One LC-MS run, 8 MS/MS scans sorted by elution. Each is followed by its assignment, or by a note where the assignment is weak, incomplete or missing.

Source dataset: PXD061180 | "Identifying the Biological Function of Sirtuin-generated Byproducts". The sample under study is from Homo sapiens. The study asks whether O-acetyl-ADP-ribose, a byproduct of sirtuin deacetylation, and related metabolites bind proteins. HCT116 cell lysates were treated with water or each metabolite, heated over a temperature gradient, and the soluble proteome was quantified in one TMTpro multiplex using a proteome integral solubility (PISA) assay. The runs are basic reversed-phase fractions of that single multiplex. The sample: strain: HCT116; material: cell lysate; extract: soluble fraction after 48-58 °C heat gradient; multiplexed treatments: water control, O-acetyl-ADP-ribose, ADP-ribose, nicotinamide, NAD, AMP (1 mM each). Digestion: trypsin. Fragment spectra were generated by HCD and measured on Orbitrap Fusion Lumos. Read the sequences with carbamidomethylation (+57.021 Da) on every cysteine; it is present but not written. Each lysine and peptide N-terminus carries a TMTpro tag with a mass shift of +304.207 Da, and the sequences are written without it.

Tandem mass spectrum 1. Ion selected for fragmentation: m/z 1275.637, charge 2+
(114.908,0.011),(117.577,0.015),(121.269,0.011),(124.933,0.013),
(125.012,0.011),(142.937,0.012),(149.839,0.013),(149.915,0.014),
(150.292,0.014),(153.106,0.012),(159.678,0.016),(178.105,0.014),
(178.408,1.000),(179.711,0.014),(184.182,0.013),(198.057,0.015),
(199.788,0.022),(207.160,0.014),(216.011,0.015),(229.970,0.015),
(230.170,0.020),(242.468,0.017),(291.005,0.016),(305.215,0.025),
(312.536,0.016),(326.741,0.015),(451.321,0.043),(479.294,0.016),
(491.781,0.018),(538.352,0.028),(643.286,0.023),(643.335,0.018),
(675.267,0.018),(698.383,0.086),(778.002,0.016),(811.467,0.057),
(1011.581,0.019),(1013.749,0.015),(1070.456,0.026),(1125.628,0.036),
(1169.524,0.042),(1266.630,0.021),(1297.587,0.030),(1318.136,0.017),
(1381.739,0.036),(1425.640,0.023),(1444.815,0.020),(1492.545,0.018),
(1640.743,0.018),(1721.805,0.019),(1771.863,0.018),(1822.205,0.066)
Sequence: Q[Deamidated]CQCTSVGAQNTVICSK
Estimated confidence: tentative
Could also be: QCQ[Deamidated]CTSVGAQNTVICSK (tentative)
Organism: Homo sapiens
Precursor neutral mass: 2549.259 Da
Fragment annotation for the leading candidate: y_3 (698.383) | y_4 (811.467) | y_1 (451.321) | b_7 (1169.524) | y_10 (1381.739) | y_7 (1125.628) | b_9 (1297.587) | y_2 (538.352) | b_6 (1070.456) | intact tag (305.215) | b_10 (1425.640) | parent-18(2+) (1266.630) | b_13-18 (1721.805) | y_6 (1011.581) | b_12 (1640.743)

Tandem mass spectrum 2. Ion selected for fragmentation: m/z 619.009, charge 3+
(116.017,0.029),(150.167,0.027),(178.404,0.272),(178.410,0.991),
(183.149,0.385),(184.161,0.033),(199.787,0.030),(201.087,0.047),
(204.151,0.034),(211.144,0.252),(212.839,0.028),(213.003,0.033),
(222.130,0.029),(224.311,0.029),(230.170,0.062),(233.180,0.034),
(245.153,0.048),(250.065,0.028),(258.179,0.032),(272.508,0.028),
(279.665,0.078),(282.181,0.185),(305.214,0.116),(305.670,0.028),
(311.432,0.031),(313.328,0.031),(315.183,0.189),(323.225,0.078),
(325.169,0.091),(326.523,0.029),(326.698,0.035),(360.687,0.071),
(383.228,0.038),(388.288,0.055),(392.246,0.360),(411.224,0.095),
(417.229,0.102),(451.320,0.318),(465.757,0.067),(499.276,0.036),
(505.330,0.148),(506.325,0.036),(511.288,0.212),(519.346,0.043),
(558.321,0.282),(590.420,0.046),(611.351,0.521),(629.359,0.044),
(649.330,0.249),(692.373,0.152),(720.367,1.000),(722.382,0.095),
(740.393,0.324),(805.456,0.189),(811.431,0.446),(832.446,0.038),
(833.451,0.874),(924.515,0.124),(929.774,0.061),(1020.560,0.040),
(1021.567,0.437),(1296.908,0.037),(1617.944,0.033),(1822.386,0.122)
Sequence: SPCALPLAECK selected as M+1
Estimated confidence: confident
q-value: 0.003
Organism: Homo sapiens
Precursor neutral mass: 1854.005 Da (M+1 peak)
Fragment annotation: b_4 (720.367) | b_5 (833.451) | y_2 (611.351) | y_4 (811.431) | y_6 (1021.567) | internal LP-28 (183.149) | b_1 (392.246) | y_3 (740.393) | y_1 (451.320) | internal LP (211.144) | b_3 (649.330) | y_6(2+) (511.288) | a_5 (805.456) | internal ALP (282.181) | a_4 (692.373) | y_5 (924.515) | intact tag (305.214) | y_3-18 (722.382) | internal PLAE (411.224) | internal AE (201.087)

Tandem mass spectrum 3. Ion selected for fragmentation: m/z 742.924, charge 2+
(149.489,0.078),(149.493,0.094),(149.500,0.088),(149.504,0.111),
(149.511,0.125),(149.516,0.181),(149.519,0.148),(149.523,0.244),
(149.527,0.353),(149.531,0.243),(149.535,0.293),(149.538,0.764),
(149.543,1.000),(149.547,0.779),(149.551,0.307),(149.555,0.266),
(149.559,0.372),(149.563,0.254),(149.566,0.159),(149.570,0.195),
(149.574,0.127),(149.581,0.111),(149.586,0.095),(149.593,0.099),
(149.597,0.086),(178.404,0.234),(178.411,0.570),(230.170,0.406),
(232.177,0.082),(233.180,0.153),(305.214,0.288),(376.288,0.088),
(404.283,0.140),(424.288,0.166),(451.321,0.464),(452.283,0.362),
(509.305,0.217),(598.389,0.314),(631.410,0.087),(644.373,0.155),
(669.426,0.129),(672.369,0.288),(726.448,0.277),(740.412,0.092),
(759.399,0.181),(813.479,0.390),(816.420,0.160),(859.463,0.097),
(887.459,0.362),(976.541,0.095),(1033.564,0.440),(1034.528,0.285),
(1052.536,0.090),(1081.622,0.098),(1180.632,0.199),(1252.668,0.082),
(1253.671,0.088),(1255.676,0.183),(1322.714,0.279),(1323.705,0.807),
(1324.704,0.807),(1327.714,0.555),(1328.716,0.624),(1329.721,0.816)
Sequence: FGYSGAFK
Estimated confidence: confident
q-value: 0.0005
Precursor neutral mass: 1483.833 Da
Fragment annotation: y_1 (451.321) | y_7 (1033.564) | y_5 (813.479) | b_1 (452.283) | b_6 (887.459) | y_2 (598.389) | b_3 (672.369) | intact tag (305.214) | b_7 (1034.528) | y_4 (726.448) | b_2 (509.305) | b_4 (759.399) | a_1 (424.288) | b_5 (816.420) | a_3 (644.373) | y_3 (669.426) | a_6 (859.463) | y_6 (976.541)

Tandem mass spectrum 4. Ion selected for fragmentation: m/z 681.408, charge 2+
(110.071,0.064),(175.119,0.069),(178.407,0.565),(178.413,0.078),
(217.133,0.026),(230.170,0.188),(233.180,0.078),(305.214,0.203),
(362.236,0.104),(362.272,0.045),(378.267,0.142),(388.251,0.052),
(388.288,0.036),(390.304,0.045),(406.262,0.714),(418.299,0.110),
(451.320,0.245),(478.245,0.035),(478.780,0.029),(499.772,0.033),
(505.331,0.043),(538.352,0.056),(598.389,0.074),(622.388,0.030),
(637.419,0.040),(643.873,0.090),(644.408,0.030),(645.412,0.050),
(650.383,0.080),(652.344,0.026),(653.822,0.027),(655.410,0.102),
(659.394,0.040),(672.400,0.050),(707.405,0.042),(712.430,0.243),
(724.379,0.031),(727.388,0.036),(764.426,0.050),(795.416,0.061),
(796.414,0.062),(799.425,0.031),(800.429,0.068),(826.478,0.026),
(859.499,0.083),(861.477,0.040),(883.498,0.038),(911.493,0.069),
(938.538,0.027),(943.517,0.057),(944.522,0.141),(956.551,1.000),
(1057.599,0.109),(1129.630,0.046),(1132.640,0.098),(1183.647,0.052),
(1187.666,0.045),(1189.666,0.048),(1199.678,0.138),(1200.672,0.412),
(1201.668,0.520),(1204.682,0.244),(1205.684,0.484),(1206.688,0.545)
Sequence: TPFGGFK
Estimated confidence: confident
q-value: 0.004
Organism: Homo sapiens
Precursor neutral mass: 1360.801 Da
Fragment annotation: y_6 (956.551) | b_1 (406.262) | y_1 (451.320) | y_4 (712.430) | intact tag (305.214) | a_1 (378.267) | y_3 (655.410) | y_5 (859.499) | b_3 (650.383) | y_2 (598.389) | b_6 (911.493) | b_5 (764.426) | parent-18(2+) (672.400) | b_4 (707.405) | a_6 (883.498) | a_3 (622.388) | y_6(2+) (478.780)

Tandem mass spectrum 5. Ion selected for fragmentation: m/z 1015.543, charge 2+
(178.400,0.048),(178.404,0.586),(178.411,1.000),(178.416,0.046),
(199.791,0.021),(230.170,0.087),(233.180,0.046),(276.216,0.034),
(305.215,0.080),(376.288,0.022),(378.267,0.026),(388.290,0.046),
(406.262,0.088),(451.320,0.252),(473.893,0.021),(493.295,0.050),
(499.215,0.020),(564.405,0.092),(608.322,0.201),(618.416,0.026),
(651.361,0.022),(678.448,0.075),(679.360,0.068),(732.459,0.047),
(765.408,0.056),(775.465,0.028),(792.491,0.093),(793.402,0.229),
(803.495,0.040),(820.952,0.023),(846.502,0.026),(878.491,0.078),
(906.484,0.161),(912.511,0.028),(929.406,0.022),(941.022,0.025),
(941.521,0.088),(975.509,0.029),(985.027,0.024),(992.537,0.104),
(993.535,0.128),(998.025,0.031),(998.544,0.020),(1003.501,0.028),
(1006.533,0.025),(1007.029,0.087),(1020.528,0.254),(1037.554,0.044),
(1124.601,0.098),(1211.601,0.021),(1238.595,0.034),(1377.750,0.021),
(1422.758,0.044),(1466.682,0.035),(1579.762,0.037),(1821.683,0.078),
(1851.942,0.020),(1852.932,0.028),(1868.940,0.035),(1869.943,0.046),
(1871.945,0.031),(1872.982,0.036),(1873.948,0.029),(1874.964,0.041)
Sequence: TSDANINW[Dioxidation]NNLK
Estimated confidence: fairly confident
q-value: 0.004
Organism: Bos taurus
Precursor neutral mass: 2029.071 Da
Fragment annotation: b_7 (1020.528) | y_1 (451.320) | b_5 (793.402) | b_3 (608.322) | b_6 (906.484) | y_5-17 (993.535) | a_7 (992.537) | y_6 (1124.601) | y_4 (792.491) | y_2 (564.405) | b_1 (406.262) | parent-17(2+) (1007.029) | intact tag (305.215) | a_6 (878.491) | y_3 (678.448) | b_4 (679.360) | a_5 (765.408) | b_2 (493.295) | y_9 (1422.758) | b_11 (1579.762) | b_10 (1466.682) | b_8 (1238.595) | y_4-17 (775.465) | b_7-17 (1003.501) | a_1 (378.267) | parent-18(2+) (1006.533) | a_4 (651.361)

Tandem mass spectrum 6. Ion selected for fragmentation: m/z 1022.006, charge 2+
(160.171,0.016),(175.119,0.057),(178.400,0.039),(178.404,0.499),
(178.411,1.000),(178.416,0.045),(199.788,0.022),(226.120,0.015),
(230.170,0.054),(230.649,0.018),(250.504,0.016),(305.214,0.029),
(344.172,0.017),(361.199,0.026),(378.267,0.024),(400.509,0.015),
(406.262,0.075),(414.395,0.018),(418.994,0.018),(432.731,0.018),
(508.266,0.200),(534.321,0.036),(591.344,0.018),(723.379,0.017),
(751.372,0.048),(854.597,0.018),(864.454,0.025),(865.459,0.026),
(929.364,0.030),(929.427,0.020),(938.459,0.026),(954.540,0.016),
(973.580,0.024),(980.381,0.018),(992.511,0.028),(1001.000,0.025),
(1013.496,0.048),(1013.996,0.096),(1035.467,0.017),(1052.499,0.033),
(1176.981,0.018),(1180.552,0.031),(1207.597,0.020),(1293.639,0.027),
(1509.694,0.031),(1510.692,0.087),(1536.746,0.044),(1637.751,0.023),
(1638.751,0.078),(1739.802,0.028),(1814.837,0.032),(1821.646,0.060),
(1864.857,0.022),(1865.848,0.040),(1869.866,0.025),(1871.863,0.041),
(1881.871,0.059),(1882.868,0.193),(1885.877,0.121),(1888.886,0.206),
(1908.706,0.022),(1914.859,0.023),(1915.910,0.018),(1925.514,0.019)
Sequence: TQGCLQNTVNDFWR
Estimated confidence: confident
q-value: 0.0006
Organism: Homo sapiens
Precursor neutral mass: 2041.997 Da
Fragment annotation: y_3 (508.266) | parent-17(2+)+i (1013.996) | b_1 (406.262) | y_1 (175.119) | b_4 (751.372) | parent-17(2+) (1013.496) | b_2 (534.321) | y_12 (1509.694) | intact tag (305.214) | b_6 (992.511) | y_2 (361.199) | b_5+i (865.459) | b_5 (864.454) | a_1 (378.267) | y_13 (1637.751) | b_8 (1207.597) | b_3 (591.344) | a_4 (723.379) | y_2-17 (344.172)

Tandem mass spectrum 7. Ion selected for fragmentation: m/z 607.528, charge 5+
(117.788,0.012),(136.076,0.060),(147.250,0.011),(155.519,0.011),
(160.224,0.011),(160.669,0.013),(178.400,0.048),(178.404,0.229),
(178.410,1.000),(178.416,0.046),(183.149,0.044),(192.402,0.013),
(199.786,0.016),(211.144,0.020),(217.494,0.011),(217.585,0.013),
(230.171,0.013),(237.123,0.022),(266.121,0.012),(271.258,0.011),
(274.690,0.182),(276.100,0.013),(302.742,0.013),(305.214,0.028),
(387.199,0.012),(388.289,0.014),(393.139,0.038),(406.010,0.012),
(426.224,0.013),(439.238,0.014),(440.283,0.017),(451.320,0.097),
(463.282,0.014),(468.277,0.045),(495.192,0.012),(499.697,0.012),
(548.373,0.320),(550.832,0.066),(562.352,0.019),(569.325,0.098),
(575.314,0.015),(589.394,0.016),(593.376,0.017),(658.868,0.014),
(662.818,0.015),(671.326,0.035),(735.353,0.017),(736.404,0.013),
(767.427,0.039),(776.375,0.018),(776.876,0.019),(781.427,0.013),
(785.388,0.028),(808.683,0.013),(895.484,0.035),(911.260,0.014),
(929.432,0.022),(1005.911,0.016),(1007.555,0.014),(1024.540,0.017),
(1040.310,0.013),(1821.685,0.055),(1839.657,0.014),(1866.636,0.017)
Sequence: YTPTQQGNM[Oxidation]QVLVTYGGDPIPK selected as M+2
Estimated confidence: fairly confident
Organism: Homo sapiens
Precursor neutral mass: 3032.604 Da (M+2 peak)
Fragment annotation: y_2 (548.373) | y_2(2+) (274.690) | b_2 (569.325) | y_1 (451.320) | imm(Y) (136.076) | b_1 (468.277) | b_4 (767.427) | internal YGGD (393.139) | b_5 (895.484) | intact tag (305.214) | a_1 (440.283)

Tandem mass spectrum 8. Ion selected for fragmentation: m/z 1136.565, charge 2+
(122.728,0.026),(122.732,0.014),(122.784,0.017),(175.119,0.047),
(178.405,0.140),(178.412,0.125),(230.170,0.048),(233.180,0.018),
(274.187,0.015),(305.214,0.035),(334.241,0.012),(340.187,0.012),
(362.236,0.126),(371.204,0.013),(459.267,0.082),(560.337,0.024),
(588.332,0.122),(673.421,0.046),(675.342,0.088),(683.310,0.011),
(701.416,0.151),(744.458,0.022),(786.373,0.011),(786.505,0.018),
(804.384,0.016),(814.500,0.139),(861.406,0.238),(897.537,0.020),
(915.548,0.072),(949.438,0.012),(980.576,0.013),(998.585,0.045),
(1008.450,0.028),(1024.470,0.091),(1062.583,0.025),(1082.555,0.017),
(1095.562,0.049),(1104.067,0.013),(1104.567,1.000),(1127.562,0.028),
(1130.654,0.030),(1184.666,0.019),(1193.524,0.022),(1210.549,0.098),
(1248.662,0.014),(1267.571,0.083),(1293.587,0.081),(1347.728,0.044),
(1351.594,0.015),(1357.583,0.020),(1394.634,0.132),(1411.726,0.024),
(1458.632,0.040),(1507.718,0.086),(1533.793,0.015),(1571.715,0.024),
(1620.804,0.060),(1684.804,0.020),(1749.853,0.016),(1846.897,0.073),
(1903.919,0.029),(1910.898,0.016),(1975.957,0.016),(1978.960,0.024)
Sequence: no confident match
Precursor neutral mass: 2271.115 Da